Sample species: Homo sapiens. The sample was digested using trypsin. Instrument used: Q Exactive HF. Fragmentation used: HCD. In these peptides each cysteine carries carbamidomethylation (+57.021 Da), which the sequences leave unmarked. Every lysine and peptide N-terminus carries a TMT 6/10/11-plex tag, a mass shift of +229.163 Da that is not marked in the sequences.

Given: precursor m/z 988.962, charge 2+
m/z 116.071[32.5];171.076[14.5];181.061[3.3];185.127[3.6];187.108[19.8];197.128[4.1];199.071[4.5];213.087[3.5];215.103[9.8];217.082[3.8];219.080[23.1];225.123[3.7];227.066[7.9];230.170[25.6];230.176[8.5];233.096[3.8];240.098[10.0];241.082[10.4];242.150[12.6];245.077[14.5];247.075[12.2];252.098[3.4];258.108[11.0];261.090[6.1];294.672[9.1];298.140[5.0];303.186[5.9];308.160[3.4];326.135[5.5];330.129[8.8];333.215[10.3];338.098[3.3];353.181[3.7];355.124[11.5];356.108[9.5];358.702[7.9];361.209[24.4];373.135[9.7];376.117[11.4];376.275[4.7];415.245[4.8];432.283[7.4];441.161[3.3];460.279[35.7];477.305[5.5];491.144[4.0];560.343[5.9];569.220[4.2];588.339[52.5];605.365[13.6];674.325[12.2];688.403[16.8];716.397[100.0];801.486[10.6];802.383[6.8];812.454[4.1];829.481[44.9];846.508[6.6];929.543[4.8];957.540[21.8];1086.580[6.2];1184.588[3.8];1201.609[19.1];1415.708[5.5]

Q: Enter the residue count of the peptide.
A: Number of residues: 15.

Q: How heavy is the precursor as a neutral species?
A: The m/z less the proton mass (1.00728), all multiplied by 2, is 1975.909 Da.

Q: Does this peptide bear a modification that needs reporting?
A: No.

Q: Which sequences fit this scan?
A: MVQQLQEDVDMEDAP
Confidence: 99%

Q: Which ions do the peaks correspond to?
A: y1 (116.07), y2 (187.11), DV internal (215.10), ED-CO internal (217.08), DM-CO internal (219.08), ED-H2O internal (227.07), whole tag (230.17), ME-CO internal (233.10), QE-H2O internal (240.10), QL internal (242.15), ED internal (245.08), DM internal (247.08), QE internal (258.11), ME internal (261.09), DVD internal (330.13), a1 (333.22), QED-H2O internal (355.12), b1 (361.21), QED internal (373.14), DME internal (376.12), a2 (432.28), b2 (460.28), DMED internal (491.14), a3 (560.34), b3 (588.34), a4 (688.40), b4 (716.40), a5 (801.49), b5-NH3 (812.45), b5 (829.48), a6 (929.54), b6 (957.54), b7 (1086.58), b8-NH3 (1184.59), b8 (1201.61), b10 (1415.71)

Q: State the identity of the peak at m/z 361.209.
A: Identity of m/z 361.209: b1 - the first residue (M), charge 1+.